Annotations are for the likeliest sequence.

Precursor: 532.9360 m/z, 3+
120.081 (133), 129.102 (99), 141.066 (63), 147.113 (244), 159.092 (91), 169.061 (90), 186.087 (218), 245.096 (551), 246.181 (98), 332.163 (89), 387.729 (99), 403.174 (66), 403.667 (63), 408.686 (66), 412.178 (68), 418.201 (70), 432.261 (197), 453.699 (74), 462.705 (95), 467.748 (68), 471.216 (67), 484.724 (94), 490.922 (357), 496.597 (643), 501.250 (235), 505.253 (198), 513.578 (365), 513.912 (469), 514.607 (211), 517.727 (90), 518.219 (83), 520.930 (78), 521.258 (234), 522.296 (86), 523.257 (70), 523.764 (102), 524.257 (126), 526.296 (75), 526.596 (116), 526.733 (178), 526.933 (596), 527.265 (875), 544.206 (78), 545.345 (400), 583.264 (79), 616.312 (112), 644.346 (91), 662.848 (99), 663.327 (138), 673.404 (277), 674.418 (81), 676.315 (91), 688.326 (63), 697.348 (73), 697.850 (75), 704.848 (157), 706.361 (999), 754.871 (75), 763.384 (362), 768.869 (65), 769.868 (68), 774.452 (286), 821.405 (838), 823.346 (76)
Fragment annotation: 147.113 y1 +K, 246.181 y2 +V, 432.261 y3 +W, 545.345 y4 +I, 673.404 y5 +Q, 774.452 y6 +T, 387.729 y6++, 467.748 y7++ +C(cam), 662.848 y10++ +RFS, 706.361 y11++ +S, 763.384 y12++ +N, 186.087 b2 +AN, 663.327 b6, 332.163 b6++, 823.346 b7 +C(cam), 412.178 b7++, 462.705 b8++ +T, 526.733 b9++ +Q, 676.315 b11++ +IW, 129.102 y1-H2O, 697.850 y11-NH3++, 754.871 y12-NH3++, 169.061 b2-NH3, 403.174 b7-H2O++, 403.667 b7-NH3++, 453.699 b8-H2O++, 517.727 b9-H2O++, 518.219 b9-NH3++, 526.933 precursor-H2O+++, 527.265 precursor-NH3+++, 505.253 NSRF internal, 120.081 immonium F, 159.092 immonium W
Peptide call: ANSRFSC(cam)TQIWVK (99%)
Theoretical neutral mass: 1595.7878 Da; Bonds covered: 10 of 12; Neutral mass: 1595.786 Da

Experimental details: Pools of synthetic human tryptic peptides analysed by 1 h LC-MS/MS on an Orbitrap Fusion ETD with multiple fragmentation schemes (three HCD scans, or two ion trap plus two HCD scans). Conditions of this sample: run type: standard. Fragmentation was carried out by HCD. Source: synthetic peptides.